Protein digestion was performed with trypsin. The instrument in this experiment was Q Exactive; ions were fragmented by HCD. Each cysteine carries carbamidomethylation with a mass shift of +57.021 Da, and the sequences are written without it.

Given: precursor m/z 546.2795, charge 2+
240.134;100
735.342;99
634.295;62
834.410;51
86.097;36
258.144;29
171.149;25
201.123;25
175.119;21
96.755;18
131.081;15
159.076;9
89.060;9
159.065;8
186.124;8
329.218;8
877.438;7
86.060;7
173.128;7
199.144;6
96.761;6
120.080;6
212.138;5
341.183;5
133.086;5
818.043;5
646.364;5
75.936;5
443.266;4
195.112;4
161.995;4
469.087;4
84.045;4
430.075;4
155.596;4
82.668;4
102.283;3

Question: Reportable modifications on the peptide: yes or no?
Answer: No, nothing to report.

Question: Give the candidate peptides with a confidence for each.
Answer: GTVVTGCLER
How sure: 0.99
Could also be: -

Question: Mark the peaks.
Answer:
175.119 y1
634.295 y5
735.342 y6
834.410 y7
159.076 b2
258.144 b3
240.134 b3-H2O
131.081 a2
171.149 int VV-CO
173.128 int TV-CO
199.144 int VV
201.123 int TV
84.045 imm(E-H2O)
86.097 imm(L/I)

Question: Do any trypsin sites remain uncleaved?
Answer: No missed sites.

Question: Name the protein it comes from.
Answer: Elongation factor Tu (TRIADDRAFT_63365, B3S4D9, Trichoplax adhaerens), residues 240 to 249.

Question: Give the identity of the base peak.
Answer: m/z 240.134 is due to b3-H2O, that is, the first 3 residues (GTV), charge 1+ after loss of water.